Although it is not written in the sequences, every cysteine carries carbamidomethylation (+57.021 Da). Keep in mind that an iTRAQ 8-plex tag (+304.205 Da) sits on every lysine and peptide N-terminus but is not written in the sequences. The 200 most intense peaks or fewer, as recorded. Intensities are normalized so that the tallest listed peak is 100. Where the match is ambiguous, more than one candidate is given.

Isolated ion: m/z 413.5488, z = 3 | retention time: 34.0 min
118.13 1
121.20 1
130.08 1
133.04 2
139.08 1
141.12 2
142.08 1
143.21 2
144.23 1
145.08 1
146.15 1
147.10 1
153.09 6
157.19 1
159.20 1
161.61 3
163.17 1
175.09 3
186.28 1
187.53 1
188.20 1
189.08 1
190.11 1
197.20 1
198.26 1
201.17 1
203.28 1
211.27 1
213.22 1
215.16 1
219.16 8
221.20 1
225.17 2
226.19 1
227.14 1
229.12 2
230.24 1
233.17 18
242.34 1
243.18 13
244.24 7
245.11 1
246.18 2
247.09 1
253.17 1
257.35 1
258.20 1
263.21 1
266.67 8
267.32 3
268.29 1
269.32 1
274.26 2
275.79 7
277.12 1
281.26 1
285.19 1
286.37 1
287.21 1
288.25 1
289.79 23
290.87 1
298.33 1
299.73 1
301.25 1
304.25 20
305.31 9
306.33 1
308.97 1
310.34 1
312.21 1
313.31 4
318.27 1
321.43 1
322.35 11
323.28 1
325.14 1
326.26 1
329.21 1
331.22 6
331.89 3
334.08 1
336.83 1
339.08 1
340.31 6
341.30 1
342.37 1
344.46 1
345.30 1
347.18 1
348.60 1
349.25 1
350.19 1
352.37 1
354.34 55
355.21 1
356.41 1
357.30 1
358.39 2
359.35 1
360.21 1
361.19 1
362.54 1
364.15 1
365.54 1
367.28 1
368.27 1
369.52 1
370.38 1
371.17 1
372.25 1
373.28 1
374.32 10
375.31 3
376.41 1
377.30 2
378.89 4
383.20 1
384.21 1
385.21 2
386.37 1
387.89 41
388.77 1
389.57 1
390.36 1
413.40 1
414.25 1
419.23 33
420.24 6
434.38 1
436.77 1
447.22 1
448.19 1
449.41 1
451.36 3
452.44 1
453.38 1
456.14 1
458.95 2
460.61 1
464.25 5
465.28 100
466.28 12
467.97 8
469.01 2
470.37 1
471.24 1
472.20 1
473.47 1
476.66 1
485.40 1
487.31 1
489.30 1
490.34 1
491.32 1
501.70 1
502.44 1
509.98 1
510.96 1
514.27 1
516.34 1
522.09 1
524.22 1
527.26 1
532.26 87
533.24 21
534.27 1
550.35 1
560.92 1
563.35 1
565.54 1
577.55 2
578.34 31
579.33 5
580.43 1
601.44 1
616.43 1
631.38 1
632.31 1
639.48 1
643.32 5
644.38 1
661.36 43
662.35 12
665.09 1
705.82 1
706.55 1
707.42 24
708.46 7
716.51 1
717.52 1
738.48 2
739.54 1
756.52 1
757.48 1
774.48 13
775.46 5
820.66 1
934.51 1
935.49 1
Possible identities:
1. CIELDER | 99%
Mass error: -2.7 ppm
Backbone bonds with an ion: 6 of 6
Protein match: COP9 signalosome complex subunit 3 (Cops3, Q68FW9)
Fragment ions: 175.09 [y1], 304.25 [y2], 419.23 [y3], 532.26 [y4], 266.67 [y4 2+], 661.36 [y5], 331.22 [y5 2+], 774.48 [y6], 387.89 [y6 2+], 465.28 [b1], 233.17 [b1 2+], 578.34 [b2], 289.79 [b2 2+], 707.42 [b3], 354.34 [b3 2+], 643.32 [y5-H2O], 322.35 [y5-H2O 2+], 378.89 [y6-H2O 2+], 420.24 [y3 M+1], 466.28 [b1 M+1], 533.24 [y4 M+1], 579.33 [b2 M+1], 644.38 [y5-H2O M+1], 662.35 [y5 M+1], 708.46 [b3 M+1], 775.46 [y6 M+1]

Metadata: The sample was taken from Rattus rattus. The sample: material: INS-1E insulinoma cells; strain: INS-1E. Proteolysis: trypsin. Fragmentation by CID; spectra measured on LTQ Orbitrap Velos. Low-resolution MS/MS; allow 0.5 m/z on fragment masses.